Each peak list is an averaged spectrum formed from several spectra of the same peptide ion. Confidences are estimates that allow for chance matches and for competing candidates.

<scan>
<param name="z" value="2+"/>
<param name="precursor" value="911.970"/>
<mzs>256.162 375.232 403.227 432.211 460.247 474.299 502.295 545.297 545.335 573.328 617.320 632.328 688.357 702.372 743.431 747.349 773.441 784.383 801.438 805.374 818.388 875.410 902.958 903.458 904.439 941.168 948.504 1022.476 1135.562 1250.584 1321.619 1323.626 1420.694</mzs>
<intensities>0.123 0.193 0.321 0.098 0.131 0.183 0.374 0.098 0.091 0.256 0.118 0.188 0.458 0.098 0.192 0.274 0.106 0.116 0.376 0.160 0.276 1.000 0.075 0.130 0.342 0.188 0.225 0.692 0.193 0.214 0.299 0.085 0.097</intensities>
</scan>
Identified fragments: 256.162 is b3+, 375.232 is a4+, 403.227 is b4+, 432.211 is y4+, 474.299 is a5+, 502.295 is b5+, 545.297 is y5+, 545.335 is a6+, 573.328 is b6+, 632.328 is y6+, 688.357 is b7+, 747.349 is y7+, 773.441 is a8+, 784.383 is y15++, 801.438 is b8+, 818.388 is y8+, 875.410 is y9+, 902.958 is parent-H2O++, 903.458 is parent-H2O++ 13C, 948.504 is b9+, 1022.476 is y10+, 1135.562 is y11+, 1250.584 is y12+, 1321.619 is y13+, 1420.694 is y14+
Best match: LAAFVADLFGADSLDAAR
Match confidence: 0.99
PTMs: none | Formula: C82H127N21O26 | Explained intensity: 83% | Cleavages seen: 12 of 17 | Order taken from the database: L1-A3, D15-R18

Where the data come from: The sample originates from Zea mays. Fragmentation used: CID.